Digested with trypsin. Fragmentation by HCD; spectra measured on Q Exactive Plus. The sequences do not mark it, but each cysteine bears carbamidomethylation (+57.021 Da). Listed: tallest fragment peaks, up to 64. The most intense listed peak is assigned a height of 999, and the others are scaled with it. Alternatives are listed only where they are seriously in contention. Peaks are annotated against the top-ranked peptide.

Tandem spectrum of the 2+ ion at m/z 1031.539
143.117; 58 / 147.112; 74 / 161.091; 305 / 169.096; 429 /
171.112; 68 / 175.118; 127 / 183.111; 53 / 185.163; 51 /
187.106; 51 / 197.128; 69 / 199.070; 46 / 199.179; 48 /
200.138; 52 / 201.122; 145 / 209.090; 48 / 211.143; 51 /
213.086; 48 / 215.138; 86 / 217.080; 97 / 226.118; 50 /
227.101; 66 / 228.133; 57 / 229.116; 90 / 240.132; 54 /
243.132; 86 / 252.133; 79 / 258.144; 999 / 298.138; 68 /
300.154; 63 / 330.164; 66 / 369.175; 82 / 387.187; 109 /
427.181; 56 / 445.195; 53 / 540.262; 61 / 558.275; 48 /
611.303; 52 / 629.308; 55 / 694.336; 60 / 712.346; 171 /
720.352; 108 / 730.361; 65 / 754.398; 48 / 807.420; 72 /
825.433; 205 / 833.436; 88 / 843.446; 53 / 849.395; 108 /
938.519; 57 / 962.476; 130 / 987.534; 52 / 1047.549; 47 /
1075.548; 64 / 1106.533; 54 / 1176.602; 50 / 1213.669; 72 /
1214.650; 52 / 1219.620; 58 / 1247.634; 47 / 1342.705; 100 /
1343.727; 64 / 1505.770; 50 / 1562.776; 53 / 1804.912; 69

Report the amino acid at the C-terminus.
Alanine, A.

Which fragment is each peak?
161.091 -> y2 +AA, 258.144 -> y3 +P, 387.187 -> y4 +E, 720.352 -> y7 +YGI, 849.395 -> y8 +E, 1106.533 -> y10 +KE, 1219.620 -> y11 +L, 229.116 -> b2 +EV, 445.195 -> b4 +SE, 558.275 -> b5 +L, 629.308 -> b6 +A, 730.361 -> b7 +T, 843.446 -> b8 +I, 1213.669 -> b11 +LKE, 1342.705 -> b12 +E, 1505.770 -> b13 +Y, 1562.776 -> b14 +G, 1804.912 -> b16 +IE, 240.132 -> y3-H2O, 369.175 -> y4-H2O, 298.138 -> b3-H2O, 427.181 -> b4-H2O, 540.262 -> b5-H2O, 611.303 -> b6-H2O, 712.346 -> b7-H2O, 825.433 -> b8-H2O, 938.519 -> b9-H2O, 201.122 -> a2, 143.117 -> GI-CO internal, 169.096 -> PA internal, 171.112 -> GI internal, 187.106 -> VS internal, 197.128 -> TI-H2O internal, 199.070 -> SE-H2O internal, 209.090 -> EP-H2O internal, 215.138 -> TI internal, 217.080 -> SE internal, 227.101 -> EP internal, 243.132 -> EL internal, 300.154 -> GIE internal, 330.164 -> SEL internal

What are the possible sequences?
EVSELATILKEEYGIEPAA [99%]

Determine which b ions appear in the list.
b2, b4, b5, b6, b7, b8, b11, b12, b13, b14 and b16.

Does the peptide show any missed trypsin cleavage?
1 missed: after K10.

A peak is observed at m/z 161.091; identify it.
The ion observed at m/z 161.091 is y2. It represents the last 2 residues (AA), charge 1+.